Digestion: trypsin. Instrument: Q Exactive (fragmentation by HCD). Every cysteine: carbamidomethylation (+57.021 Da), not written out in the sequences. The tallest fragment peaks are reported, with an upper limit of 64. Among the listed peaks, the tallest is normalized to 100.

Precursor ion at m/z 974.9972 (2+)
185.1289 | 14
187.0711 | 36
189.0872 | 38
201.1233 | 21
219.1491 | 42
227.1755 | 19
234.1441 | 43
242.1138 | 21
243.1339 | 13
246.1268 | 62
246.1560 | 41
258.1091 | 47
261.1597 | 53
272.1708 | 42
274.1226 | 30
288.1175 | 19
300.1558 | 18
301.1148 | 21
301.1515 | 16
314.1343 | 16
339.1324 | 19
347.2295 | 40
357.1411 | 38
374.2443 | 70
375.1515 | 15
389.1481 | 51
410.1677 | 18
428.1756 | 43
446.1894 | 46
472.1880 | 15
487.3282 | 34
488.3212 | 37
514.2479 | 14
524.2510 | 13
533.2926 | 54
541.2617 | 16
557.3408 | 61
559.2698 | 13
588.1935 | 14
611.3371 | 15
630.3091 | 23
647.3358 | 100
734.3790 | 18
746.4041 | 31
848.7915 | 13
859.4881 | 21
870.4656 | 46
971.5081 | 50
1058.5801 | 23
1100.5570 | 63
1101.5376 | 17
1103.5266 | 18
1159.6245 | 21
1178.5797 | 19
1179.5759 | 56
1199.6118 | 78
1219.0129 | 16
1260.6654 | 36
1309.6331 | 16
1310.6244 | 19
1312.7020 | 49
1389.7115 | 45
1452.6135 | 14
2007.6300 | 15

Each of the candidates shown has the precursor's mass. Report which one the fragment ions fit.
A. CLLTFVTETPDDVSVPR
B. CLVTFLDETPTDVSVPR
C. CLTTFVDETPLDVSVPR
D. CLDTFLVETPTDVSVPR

The peptide is CLDTFLVETPTDVSVPR (D). b and y ions with a match: 4 for A, 7 for B, 3 for C and 9 for D.

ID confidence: 90%
What each peak is:
246.13,a2
272.17,y2
274.12,b2
300.16,internal TPT
314.13,internal PTD
389.15,b3
472.19,b4-H2O
557.34,y5
870.47,y8
971.51,y9
1100.56,y10
1199.61,y11
1312.70,y12
Probably co-isolated: STADALETTAQLVNGELSK/2 at m/z 974.50, with b2 189.09, y2 234.14, y3 347.23, b4 375.15, b5 446.19, y5 533.29, b6 559.27, y6 647.34, y7 746.40, y8 859.49, y10 1058.58, y11 1159.62, y13 1389.71